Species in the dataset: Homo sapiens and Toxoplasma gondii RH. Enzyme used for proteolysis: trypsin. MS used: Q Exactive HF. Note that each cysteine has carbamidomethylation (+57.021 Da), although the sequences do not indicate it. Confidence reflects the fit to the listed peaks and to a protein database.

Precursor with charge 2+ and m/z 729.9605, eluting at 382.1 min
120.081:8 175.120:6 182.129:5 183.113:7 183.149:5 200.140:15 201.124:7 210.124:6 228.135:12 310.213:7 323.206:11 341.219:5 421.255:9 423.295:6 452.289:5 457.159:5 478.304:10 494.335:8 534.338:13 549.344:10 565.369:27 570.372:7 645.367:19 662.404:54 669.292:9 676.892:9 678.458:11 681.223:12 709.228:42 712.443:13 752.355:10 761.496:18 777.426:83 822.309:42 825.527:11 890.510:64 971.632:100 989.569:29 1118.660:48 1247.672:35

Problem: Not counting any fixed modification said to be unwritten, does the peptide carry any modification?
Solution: No modifications to list.

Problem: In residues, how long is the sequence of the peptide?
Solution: The peptide has 13 residues.

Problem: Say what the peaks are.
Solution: 478.304 y4, 549.344 y5, 761.496 y7, 971.632 y9, 228.135 b2, 341.219 b3, 210.124 b2-H2O, 323.206 b3-H2O, 200.140 a2, 310.213 PIV internal, 423.295 PIVI internal, 494.335 PIVIA internal, 565.369 PIVIAA internal, 120.081 imm F

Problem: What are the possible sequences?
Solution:
* QVIFPIVIAALFK	99%

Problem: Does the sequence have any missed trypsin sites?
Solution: Missed sites: 0.

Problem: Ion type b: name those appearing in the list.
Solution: b2 and b3.